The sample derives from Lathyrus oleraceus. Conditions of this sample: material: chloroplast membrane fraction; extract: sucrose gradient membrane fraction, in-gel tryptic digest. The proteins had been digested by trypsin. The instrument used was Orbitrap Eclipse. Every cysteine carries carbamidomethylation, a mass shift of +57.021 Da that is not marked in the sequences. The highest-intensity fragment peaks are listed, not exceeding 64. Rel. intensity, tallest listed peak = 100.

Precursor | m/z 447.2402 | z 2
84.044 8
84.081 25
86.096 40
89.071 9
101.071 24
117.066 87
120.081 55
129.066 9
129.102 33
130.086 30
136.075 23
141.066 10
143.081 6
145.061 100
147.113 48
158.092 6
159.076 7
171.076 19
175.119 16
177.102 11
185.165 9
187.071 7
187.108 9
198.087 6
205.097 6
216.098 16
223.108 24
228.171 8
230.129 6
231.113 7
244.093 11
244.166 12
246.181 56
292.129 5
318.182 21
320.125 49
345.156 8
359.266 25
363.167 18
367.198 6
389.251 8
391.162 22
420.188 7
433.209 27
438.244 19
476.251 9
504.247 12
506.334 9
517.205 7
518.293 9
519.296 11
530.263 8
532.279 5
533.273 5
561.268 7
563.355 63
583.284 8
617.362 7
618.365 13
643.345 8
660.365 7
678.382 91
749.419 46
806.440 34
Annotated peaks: y1 = 147.113 | y2 = 246.181 | y3 = 359.266 | y4 = 506.334 | y5 = 563.355 | y6 = 678.382 | y7 = 749.419 | y8 = 806.440 | b2 = 145.061 | b3 = 216.098 | y1-H2O = 129.102 | y1-NH3 = 130.086 | y2-H2O = 228.171 | b3-H2O = 198.087 | b6-H2O = 517.205 | a2 = 117.066 | int GA-CO = 101.071 | int GA = 129.066 | int AD-CO = 159.076 | int GF-CO = 177.102 | int AD = 187.071 | int GF = 205.097 | int GAD = 244.093 | int GFI = 318.182 | int DGF = 320.125 | int ADGF = 391.162 | int DGFI = 433.209 | immonium K-NH3 = 84.081 | immonium L/I = 86.096 | immonium F = 120.081
Best candidate: SGADGFIVK
Posterior probability: 0.99
Other candidates: none found
Formula: C40H64N10O13 | Calculated mass: 892.4654 Da | Mass error: +0.5 ppm | Explained intensity: 74% | Bond coverage: 8 of 8 | Observed mass: 892.466 Da